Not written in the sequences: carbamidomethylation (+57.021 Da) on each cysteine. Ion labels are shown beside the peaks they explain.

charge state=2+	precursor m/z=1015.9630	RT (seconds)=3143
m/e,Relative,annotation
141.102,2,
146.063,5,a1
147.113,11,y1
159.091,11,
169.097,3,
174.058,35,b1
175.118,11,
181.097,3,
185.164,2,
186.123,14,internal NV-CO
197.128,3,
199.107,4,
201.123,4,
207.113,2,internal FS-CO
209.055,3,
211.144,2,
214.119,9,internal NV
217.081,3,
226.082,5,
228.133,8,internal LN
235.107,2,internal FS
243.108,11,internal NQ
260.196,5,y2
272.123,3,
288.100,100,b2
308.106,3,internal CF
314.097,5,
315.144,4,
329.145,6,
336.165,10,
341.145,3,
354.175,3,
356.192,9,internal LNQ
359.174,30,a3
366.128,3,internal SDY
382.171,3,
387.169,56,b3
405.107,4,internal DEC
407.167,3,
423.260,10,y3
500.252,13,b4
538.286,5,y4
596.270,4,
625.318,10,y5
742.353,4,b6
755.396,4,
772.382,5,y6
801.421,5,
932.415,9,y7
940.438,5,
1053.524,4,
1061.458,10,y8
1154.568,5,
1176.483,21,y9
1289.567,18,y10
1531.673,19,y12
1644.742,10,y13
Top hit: (ac)-MNVLNQIDECFSDYLK, 99%
Chemical formula: C88H135N21O30S2; Monoisotopic mass: 2029.9125 Da; Precursor mass error: -0.5 ppm; Share of listed intensity explained: 78%; Cleavages seen: 14 of 15; Organism: Plasmodium falciparum; Observed mass: 2029.911 Da

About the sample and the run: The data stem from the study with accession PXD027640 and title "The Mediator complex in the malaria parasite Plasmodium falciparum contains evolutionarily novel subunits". The sample derives from Plasmodium falciparum 3D7. Experimental condition: strain: 3D7; genotype: PfMed31 HA-tagged; treatment: bait: PfMed31-HA. The digest was prepared with trypsin. The peptides were measured on Q Exactive.